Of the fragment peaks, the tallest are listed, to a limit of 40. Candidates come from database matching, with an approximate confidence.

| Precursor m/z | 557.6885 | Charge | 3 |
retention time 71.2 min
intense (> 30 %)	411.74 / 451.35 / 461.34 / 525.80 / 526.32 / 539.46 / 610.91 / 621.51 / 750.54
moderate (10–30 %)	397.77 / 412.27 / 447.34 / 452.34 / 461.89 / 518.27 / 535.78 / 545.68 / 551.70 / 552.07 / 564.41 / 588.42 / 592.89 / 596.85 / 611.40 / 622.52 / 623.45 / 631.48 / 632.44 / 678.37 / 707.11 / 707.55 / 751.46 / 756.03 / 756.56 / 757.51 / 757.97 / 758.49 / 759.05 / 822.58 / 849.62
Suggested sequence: [TMTpro]-LLGPHVEGLK[TMTpro]
Confidence in the match: 99%
Mods: a TMTpro tag on the N-terminus and a TMTpro tag on K10
Elemental formula: C65[13C]14H133N15[15N]4O19
Calculated monoisotopic mass: 1670.0376 Da
Matched intensity: 54%
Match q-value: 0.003
Stretches of unproven order: L1-G3, P4-H5
Ions assigned: 451.35 y1; 564.41 y2; 621.51 y3; 750.54 y4; 849.62 y5; 588.42 b3; 822.58 b5; 411.74 b5^2; 461.34 b6^2; 525.80 b7^2; 610.91 b9^2; 552.07 precursor-H2O^3; 452.34 y1+i; 622.52 y3+i; 751.46 y4+i

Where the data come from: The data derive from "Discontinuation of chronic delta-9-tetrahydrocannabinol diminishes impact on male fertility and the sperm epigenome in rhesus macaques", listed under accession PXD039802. The sample under study is from Macaca mulatta. Sample conditions: run type: fraction series; material: seminal fluid; mixed conditions: pre-THC, moderate THC, heavy THC and post-discontinuation samples plus pooled reference. Protease for the digest: trypsin. Instrument | Orbitrap Fusion. Fragment masses are of low resolution, good to about 0.5 m/z.